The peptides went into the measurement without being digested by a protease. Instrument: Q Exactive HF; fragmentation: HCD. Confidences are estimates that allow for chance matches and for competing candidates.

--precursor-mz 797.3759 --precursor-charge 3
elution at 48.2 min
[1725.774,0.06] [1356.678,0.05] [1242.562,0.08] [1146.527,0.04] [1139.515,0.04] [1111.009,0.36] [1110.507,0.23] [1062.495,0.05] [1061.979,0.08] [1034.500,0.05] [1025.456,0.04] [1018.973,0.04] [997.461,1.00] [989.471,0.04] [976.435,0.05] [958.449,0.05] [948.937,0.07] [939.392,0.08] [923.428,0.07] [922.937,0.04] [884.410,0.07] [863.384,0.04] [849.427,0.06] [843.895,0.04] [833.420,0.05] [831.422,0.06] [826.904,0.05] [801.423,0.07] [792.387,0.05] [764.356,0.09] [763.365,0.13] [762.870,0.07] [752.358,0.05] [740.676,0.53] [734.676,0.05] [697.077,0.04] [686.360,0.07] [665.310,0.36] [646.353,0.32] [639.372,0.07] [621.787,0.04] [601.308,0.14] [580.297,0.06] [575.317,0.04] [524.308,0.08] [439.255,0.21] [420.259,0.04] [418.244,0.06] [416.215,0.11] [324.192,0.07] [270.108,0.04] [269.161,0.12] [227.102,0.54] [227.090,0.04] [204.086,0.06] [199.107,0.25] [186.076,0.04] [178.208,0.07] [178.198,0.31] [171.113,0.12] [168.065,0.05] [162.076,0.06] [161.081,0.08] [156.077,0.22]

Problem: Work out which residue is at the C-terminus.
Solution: Residue: histidine (H).

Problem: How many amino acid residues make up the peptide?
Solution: 23 amino acid residues.

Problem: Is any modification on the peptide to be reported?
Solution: None to report.

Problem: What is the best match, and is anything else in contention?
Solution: VAPEPEDGAGPKPDEGDEALFLH
Conf.: 99%

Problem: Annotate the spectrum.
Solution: {"156.077": "y1+", "171.113": "b2+", "269.161": "y2+", "621.787": "y11++", "740.676": "y21+++", "762.870": "y14++", "764.356": "y22+++", "826.904": "y16++", "884.410": "y17++", "948.937": "y18++", "997.461": "y19++", "1061.979": "y20++", "1110.507": "y21++", "1111.009": "y21++ isotope", "1242.562": "y11+"}